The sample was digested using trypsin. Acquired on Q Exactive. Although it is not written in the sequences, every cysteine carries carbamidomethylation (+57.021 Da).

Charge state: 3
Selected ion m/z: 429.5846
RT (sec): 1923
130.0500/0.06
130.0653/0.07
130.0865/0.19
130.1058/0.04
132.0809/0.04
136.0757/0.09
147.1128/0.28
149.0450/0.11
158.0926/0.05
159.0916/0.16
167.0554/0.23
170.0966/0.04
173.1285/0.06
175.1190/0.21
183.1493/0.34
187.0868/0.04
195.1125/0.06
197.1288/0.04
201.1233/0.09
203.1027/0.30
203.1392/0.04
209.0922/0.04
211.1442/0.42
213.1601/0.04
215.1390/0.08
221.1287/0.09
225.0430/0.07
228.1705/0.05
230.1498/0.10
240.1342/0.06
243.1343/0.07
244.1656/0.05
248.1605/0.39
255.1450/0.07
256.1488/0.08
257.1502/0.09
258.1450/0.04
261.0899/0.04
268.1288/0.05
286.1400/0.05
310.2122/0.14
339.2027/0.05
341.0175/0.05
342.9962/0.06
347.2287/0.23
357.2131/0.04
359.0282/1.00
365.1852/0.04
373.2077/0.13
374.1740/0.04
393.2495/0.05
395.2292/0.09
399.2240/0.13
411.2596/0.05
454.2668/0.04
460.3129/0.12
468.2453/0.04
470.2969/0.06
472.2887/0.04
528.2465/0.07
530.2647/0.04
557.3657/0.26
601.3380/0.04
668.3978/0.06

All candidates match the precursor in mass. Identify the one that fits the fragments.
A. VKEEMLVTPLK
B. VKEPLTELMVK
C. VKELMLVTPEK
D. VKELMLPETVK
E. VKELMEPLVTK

E, namely VKELMEPLVTK. Number of matched b and y ions: 4 for A, 6 for B, 6 for C, 6 for D and 9 for E.

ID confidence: 0.99
Identified fragments: 130.0865 y1-NH3+ | 147.1128 y1+ | 211.1442 b2-NH3+ | 228.1705 b2+ | 230.1498 y2-H2O+ | 248.1605 y2+ | 310.2122 int. PLV | 339.2027 b3-H2O+ | 347.2287 y3+ | 357.2131 b3+ | 374.1740 int. ELM | 411.2596 int. PLVT | 460.3129 y4+ | 470.2969 b4+ | 557.3657 y5+ | 601.3380 b5+ | 668.3978 y6-H2O+